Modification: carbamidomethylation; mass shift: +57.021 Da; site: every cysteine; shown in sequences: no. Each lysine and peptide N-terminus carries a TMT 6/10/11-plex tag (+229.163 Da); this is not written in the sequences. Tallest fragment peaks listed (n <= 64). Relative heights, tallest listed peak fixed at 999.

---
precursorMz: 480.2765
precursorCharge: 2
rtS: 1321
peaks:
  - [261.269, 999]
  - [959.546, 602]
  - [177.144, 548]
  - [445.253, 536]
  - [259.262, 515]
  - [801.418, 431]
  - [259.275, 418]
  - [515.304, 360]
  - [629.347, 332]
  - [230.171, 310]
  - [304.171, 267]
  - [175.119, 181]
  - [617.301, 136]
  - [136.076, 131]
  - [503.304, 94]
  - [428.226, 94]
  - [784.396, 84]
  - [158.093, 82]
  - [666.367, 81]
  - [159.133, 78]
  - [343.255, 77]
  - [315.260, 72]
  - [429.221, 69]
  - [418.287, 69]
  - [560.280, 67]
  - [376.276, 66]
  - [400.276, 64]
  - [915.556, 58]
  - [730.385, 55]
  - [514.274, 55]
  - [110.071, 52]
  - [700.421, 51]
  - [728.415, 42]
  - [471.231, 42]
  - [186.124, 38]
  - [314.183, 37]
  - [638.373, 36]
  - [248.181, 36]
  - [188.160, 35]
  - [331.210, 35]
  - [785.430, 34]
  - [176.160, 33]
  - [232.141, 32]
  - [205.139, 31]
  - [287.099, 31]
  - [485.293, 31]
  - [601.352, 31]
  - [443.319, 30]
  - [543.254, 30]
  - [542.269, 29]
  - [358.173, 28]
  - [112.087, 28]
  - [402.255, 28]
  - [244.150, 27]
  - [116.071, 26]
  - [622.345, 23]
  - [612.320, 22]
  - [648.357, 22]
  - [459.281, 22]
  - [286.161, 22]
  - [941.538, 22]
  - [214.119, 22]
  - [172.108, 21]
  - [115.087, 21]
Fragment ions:
| m/z | ion |
|---|---|
| 112.087 | R-NH3 immonium |
| 158.093 | y1-NH3 |
| 175.119 | y1 |
| 230.171 | intact tag |
| 232.141 | y2 |
| 287.099 | int. GN[+0.9840]N |
| 314.183 | y3-NH3 |
| 315.260 | a1 |
| 331.210 | y3 |
| 343.255 | b1 |
| 400.276 | b2 |
| 428.226 | y4-NH3 |
| 445.253 | y4 |
| 515.304 | b3 |
| 543.254 | y5-NH3 |
| 560.280 | y5 |
| 601.352 | a4 |
| 612.320 | b4-NH3 |
| 617.301 | y6 |
| 629.347 | b4 |
| 700.421 | a5 |
| 728.415 | b5 |
| 785.430 | b6 |
| 959.546 | prec |
Top hit: IGN[+0.9840]NVGR (99%)
Modified residues: deamidation on N3
Molecular formula: C37[13C]4H71N12[15N]O13
Theoretical neutral mass: 958.5399 Da
Precursor error: -1.5 ppm
Matched intensity: 41%
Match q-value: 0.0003
From protein: Pyrimidine-nucleoside phosphorylase (pdp, P39142)
Species: Bacillus subtilis

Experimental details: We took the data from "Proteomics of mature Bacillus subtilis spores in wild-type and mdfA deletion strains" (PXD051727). The sample derives from Bacillus subtilis PY79. Experimental condition: strain: PY79; material: mature spores; extract: high pH reversed-phase peptide fraction; fraction: 2. The digestion used trypsin. Mass spectrometer: Orbitrap Fusion.